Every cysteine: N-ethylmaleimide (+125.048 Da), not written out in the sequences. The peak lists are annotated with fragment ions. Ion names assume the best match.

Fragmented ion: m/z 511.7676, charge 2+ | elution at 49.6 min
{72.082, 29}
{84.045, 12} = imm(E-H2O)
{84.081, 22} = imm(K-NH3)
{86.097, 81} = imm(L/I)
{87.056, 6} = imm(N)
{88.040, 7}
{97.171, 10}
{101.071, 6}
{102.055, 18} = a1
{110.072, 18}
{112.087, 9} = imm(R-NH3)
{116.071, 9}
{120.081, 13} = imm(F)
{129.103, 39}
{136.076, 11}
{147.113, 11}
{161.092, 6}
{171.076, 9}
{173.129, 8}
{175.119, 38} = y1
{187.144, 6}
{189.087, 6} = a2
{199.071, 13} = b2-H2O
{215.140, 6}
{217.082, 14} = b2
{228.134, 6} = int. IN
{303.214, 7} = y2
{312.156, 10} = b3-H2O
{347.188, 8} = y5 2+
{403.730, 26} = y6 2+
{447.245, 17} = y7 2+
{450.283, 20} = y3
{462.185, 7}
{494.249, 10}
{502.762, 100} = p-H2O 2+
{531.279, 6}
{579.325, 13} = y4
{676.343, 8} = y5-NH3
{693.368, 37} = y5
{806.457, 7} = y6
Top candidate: ESINEFKR
Match probability: 99%
Modified residues: none | Theoretical neutral mass: 1021.5193 Da | Matched intensity: 71% | Bonds covered: 7 of 7 | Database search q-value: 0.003 | Taxon: Drosophila melanogaster | Observed mass: 1021.521 Da | Order not shown by the fragments: none

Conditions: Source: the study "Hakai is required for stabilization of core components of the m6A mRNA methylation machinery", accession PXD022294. The biological source of the sample is Drosophila melanogaster. Sample conditions: strain: S2R+; material: cells; genotype: control knockdown (lacZ dsRNA). Proteins were digested with trypsin. The mass spectrometer used was Q Exactive Plus, with HCD as the fragmentation method.